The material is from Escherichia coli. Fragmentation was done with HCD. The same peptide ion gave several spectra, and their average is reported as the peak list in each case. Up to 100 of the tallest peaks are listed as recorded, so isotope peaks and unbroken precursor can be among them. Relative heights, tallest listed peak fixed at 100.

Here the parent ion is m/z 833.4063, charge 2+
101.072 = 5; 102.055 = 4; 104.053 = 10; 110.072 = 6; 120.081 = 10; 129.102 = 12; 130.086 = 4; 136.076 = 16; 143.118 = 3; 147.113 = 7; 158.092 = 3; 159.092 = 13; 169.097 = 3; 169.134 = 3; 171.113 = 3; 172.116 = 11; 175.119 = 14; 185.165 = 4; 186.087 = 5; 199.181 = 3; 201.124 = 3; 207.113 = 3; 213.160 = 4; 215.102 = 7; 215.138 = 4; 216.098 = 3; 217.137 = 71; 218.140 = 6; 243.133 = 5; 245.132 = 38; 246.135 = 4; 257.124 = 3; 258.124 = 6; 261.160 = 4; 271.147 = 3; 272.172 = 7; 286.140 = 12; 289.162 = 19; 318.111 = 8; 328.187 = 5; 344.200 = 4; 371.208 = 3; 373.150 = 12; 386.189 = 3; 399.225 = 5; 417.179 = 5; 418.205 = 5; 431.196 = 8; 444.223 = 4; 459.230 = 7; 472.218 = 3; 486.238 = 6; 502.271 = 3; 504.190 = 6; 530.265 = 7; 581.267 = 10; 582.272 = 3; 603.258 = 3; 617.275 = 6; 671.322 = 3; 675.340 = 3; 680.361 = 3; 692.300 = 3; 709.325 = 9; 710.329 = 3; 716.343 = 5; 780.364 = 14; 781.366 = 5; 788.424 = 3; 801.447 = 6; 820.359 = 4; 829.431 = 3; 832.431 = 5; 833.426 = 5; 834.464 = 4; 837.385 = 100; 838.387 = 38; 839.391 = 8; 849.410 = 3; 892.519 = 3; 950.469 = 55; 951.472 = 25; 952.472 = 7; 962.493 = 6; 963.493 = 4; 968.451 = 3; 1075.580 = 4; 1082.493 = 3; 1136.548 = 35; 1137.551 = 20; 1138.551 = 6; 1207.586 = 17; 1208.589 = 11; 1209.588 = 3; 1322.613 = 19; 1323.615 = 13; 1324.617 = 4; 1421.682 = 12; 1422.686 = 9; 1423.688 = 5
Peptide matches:
- MIVDAWLGAQYEGGR [0.99]
Formula: C74H112N20O22S
Monoisotopic mass: 1664.7981 Da
Matched intensity: 80%
Bond coverage: 12 of 14
Taxon: Escherichia coli
Order not shown by the fragments: M1-I2
Fragment assignments:
101.072 → imm(Q)
102.055 → imm(E)
104.053 → imm(M)
136.076 → imm(Y)
143.118 → int LG-28
158.092 → y1-17
159.092 → imm(W)
171.113 → int LG
175.119 → y1
185.165 → int IV-28
213.160 → int IV
215.102 → int VD
217.137 → a2
218.140 → a2+i
245.132 → b2
246.135 → b2+i
257.124 → int GAQ
258.124 → int AW
271.147 → y3-18
286.140 → int VDA
289.162 → y3
328.187 → int IVD
344.200 → b3
371.208 → int AWL
373.150 → int DAW
399.225 → int IVDA
418.205 → y4
459.230 → b4
472.218 → int VDAW
486.238 → int DAWL
502.271 → a5
530.265 → b5
581.267 → y5
582.272 → y5+i
692.300 → y6-17
709.325 → y6
710.329 → y6+i
716.343 → b6
780.364 → y7
781.366 → y7+i
820.359 → y8-17
829.431 → b7
837.385 → y8
838.387 → y8+i
839.391 → y8+2i
950.469 → y9
951.472 → y9+i
952.472 → y9+2i
1136.548 → y10
1137.551 → y10+i
1138.551 → y10+2i
1207.586 → y11
1208.589 → y11+i
1209.588 → y11+2i
1322.613 → y12
1323.615 → y12+i
1324.617 → y12+2i
1421.682 → y13
1422.686 → y13+i
1423.688 → y13+2i